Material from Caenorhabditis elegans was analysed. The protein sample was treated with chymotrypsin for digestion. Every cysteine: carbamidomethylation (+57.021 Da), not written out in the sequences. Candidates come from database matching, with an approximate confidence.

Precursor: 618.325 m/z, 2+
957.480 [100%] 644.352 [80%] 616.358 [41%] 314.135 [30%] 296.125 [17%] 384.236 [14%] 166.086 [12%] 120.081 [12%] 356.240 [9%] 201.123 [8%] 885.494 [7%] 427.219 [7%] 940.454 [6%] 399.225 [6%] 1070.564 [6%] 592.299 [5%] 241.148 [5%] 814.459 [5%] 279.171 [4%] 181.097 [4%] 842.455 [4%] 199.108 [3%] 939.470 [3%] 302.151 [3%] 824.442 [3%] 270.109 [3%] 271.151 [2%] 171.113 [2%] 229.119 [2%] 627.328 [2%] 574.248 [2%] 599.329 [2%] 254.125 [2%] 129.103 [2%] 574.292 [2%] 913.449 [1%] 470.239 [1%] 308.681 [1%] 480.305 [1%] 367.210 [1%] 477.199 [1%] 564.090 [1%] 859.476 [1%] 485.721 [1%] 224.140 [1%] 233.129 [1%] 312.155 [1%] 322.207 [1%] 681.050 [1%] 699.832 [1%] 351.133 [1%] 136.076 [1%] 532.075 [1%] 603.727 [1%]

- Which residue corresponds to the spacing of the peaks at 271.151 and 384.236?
  Gap 113.085: leucine or isoleucine (L/I), residue mass 113.084.

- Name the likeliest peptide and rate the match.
  RNLPYPTDLF
Est. probability: 99%

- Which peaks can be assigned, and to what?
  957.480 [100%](b8) 644.352 [80%](b5) 616.358 [41%](a5) 314.135 [30%](int(PTD)) 296.125 [17%](int(PTD-H2O)) 384.236 [14%](b3) 166.086 [12%](y1) 120.081 [12%](F immonium) 356.240 [9%](a3) 201.123 [8%](int(DL-CO)) 885.494 [7%](unknown) 427.219 [7%](int(PTDL)) 940.454 [6%](b8-NH3) 399.225 [6%](unknown) 1070.564 [6%](b9) 592.299 [5%](y5) 241.148 [5%](unknown) 814.459 [5%](a7) 279.171 [4%](y2) 181.097 [4%](int(PT-H2O)) 842.455 [4%](b7) 199.108 [3%](int(PT)) 939.470 [3%](b8-H2O) 302.151 [3%](unknown) 824.442 [3%](b7-H2O) 270.109 [3%](unknown) 271.151 [2%](b2) 171.113 [2%](int(PT-CO)) 229.119 [2%](int(DL)) 627.328 [2%](b5-NH3) 574.248 [2%](int(PYPTD)) 599.329 [2%](unknown) 254.125 [2%](b2-NH3) 129.103 [2%](unknown) 574.292 [2%](y5-H2O) 913.449 [1%](unknown) 470.239 [1%](b8-H2O++) 308.681 [1%](unknown) 480.305 [1%](unknown) 367.210 [1%](b3-NH3) 477.199 [1%](int(YPTD)) 564.090 [1%](unknown) 859.476 [1%](unknown) 485.721 [1%](unknown) 224.140 [1%](unknown) 233.129 [1%](unknown) 312.155 [1%](unknown) 322.207 [1%](unknown) 681.050 [1%](unknown) 699.832 [1%](unknown) 351.133 [1%](unknown) 136.076 [1%](Y immonium) 532.075 [1%](unknown) 603.727 [1%](unknown)